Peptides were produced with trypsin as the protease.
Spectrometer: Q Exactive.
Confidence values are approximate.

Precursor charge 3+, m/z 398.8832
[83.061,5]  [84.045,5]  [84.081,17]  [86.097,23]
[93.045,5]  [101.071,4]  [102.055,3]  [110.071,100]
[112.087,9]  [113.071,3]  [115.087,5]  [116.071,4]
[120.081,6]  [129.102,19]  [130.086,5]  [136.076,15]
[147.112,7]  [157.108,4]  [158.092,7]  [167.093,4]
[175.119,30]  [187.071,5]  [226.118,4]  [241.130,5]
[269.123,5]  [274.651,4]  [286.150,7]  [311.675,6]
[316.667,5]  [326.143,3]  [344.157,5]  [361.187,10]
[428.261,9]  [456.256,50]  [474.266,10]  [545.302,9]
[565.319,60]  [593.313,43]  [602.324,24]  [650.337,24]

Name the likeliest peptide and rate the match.
REIGHGALGER
Match probability: 0.99

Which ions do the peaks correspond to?
175.119 (y1); 474.266 (y4); 545.302 (y5); 602.324 (y6); 286.150 (b2); 456.256 (b4); 593.313 (b5); 650.337 (b6); 157.108 (y1-H2O); 158.092 (y1-NH3); 344.157 (y3-NH3); 269.123 (b2-NH3); 316.667 (b6-H2O++); 428.261 (a4); 565.319 (a5); 187.071 (GE internal); 84.045 (immonium E-H2O); 86.097 (immonium L/I); 102.055 (immonium E); 110.071 (immonium H); 112.087 (immonium R-NH3)

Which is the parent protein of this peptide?
Polyribonucleotide nucleotidyltransferase (pnp, A0A0B6AVR9), residues 400 to 410.

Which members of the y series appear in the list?
y1, y4, y5 and y6.

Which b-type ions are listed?
b2, b4, b5 and b6.

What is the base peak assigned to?
m/z 110.071 represents immonium H, namely the immonium ion of histidine.